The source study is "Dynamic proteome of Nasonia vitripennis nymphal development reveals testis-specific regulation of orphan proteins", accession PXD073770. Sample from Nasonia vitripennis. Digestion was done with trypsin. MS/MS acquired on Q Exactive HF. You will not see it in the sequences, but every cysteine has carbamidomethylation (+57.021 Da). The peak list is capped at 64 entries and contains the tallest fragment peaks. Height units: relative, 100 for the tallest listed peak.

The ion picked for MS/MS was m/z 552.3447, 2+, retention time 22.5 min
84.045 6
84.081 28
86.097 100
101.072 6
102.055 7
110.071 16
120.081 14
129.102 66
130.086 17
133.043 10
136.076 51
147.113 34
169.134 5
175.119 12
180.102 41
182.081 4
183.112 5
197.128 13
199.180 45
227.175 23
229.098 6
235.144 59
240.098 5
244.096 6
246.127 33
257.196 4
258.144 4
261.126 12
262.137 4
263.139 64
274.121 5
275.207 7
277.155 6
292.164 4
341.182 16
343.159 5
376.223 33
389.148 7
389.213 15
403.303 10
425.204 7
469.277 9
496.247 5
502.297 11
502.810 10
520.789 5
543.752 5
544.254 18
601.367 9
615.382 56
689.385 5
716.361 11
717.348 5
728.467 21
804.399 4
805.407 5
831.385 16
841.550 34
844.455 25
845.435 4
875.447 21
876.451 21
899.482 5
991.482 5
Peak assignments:
| m/z | ion |
|---|---|
| 147.113 | y1 |
| 275.207 | y2 |
| 403.303 | y3 |
| 615.382 | y5 |
| 728.467 | y6 |
| 841.550 | y7 |
| 502.810 | y8++ |
| 263.139 | b2 |
| 376.223 | b3 |
| 129.102 | y1-H2O |
| 130.086 | y1-NH3 |
| 257.196 | y2-H2O |
| 235.144 | a2 |
| 199.180 | int(LL-CO) |
| 227.175 | int(LL) |
| 277.155 | int(YL) |
| 341.182 | int(PDK) |
| 469.277 | int(PDKK) |
| 84.081 | Imm-K-NH3 |
| 86.097 | Imm-L/I |
| 136.076 | Imm-Y |
Proposed sequence: VYLLPDKKK
Estimated probability: 0.99
Modifications: none | Precursor mass error: -0.2 ppm | Cleavages seen: 7 of 8 | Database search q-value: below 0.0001 | Order not fixed by the main ion series: P5-D6
Likely co-fragmented peptide: IM(+15.99)NEVINQK/2 at m/z 552.79, with b2 261.126, y3 389.213, y4 502.297, y5 601.367, b6 716.361, y7 844.455, y8 991.482